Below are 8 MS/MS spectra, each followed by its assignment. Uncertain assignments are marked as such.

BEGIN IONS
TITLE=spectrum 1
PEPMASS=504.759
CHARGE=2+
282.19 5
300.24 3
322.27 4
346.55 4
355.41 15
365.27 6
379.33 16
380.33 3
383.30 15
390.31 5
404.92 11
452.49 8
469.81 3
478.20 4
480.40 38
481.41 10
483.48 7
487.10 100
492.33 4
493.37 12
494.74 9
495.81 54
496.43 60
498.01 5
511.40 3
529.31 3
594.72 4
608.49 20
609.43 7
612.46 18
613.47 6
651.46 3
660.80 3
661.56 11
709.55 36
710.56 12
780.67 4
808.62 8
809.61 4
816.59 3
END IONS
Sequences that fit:
  EAVTQTGFR 0.95
Modifications: none | Calculated monoisotopic mass: 1007.5036 Da | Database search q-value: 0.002 | Residues the ladder does not order: E1-A2, F8-R9
Ion assignments:
495.81 → precursor-18^2
480.40 → y4
709.55 → y6
608.49 → y5
612.46 → b6-18
379.33 → y3
355.41 → y6^2
383.30 → b4-18
710.56 → y6+i
404.92 → y7^2
481.41 → y4+i
808.62 → y7
609.43 → y5+i
282.19 → b3-18
322.27 → y2
809.61 → y7+i
816.59 → b8-18
300.24 → b3
380.33 → y3+i
529.31 → b5
511.40 → b5-18

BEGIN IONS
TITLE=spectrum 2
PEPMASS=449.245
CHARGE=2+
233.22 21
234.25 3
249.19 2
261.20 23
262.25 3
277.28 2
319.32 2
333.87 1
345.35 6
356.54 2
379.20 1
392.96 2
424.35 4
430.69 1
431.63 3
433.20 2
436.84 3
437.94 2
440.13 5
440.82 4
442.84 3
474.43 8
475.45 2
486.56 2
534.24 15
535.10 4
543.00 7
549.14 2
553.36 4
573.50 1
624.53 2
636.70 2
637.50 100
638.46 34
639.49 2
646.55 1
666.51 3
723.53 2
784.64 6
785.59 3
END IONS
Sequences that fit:
  LFYEGIR 0.85
Modifications: none | Calculated monoisotopic mass: 896.4756 Da | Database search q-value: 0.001 | Residues the ladder does not order: G5-I6
Ion assignments:
637.50 → y5
638.46 → y5+i
261.20 → b2
233.22 → a2
474.43 → y4
345.35 → y3
784.64 → y6
553.36 → b4
424.35 → b3
785.59 → y6+i
723.53 → b6
475.45 → y4+i

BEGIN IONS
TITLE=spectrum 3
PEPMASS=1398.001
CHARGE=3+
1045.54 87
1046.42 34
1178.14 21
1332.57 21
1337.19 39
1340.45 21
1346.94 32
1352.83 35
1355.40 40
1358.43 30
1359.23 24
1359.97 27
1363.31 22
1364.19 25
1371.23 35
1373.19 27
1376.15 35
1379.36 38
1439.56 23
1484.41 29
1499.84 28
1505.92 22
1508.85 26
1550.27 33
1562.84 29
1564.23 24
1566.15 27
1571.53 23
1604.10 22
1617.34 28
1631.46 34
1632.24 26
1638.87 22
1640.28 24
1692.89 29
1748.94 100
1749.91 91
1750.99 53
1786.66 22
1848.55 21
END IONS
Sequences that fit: none found

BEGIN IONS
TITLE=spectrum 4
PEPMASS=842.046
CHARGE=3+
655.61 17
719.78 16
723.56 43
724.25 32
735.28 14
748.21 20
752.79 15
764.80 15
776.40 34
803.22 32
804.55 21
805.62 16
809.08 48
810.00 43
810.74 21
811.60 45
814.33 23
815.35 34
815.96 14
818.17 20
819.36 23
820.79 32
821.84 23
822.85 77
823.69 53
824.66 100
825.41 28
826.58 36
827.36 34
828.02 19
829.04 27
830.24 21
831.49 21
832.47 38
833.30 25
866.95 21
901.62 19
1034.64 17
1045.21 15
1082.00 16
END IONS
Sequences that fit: no peptide assigned

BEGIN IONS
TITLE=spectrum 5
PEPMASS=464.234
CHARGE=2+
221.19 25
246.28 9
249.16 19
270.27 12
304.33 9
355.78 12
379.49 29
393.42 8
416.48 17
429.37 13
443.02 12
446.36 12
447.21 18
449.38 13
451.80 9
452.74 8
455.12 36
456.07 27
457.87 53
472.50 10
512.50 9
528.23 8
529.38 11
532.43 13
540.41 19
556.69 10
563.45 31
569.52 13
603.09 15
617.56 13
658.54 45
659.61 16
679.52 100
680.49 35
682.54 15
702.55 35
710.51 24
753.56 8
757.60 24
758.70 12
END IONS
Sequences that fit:
  TFFLDER 0.50
Ion assignments:
679.52 → y5
455.12 → precursor-18^2
680.49 → y5+i
221.19 → a2
249.16 → b2
532.43 → y4
304.33 → y2
753.56 → b6

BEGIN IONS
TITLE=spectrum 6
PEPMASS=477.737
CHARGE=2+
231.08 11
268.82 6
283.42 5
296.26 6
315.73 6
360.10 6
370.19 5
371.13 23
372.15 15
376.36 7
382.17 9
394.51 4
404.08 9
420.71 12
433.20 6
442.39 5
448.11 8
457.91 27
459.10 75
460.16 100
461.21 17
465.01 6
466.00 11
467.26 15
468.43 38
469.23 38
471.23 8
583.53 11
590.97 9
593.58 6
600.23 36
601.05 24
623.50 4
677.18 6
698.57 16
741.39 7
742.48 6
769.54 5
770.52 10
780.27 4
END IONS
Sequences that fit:
  NAADPNQPK 0.75
Ion assignments:
468.43 → precursor-18^2
698.57 → y6
420.71 → y8^2
583.53 → y5 or b6
769.54 → y7

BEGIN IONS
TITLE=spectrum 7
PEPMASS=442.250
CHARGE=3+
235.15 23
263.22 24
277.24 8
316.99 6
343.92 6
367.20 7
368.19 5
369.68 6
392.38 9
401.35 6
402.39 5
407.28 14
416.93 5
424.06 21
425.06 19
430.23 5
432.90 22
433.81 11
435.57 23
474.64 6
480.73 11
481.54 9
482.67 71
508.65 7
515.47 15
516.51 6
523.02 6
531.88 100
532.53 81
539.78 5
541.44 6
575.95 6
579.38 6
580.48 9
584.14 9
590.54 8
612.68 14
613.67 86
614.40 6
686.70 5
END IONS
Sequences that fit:
  VYVPFMEALKK 0.50
Ion assignments:
531.88 → y9^2
613.67 → y10^2
482.67 → y8^2
263.22 → b2
235.15 → a2

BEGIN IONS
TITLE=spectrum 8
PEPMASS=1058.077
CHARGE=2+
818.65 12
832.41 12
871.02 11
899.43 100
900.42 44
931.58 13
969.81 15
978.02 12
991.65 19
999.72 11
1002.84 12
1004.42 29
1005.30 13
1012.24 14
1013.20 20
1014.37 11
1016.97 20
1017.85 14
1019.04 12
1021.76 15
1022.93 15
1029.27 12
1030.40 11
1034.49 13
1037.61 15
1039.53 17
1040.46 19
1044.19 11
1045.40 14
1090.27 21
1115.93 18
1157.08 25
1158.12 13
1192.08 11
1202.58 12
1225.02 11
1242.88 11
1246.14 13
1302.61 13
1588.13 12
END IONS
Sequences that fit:
  TVLDVGTGSGILAIWSAQAGAK 0.60
Ion assignments:
1115.93 → y11
931.58 → y9
818.65 → y8
1002.84 → y10
1588.13 → y17

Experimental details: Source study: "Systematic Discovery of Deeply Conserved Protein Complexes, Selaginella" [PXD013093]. Derived from Selaginella moellendorffii. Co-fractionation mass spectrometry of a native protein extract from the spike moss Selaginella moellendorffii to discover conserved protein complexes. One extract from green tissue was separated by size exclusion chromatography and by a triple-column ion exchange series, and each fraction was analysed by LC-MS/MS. The sample was digested using trypsin. Spectra were acquired on Orbitrap Fusion Lumos. Fragment tolerance: 0.5 m/z.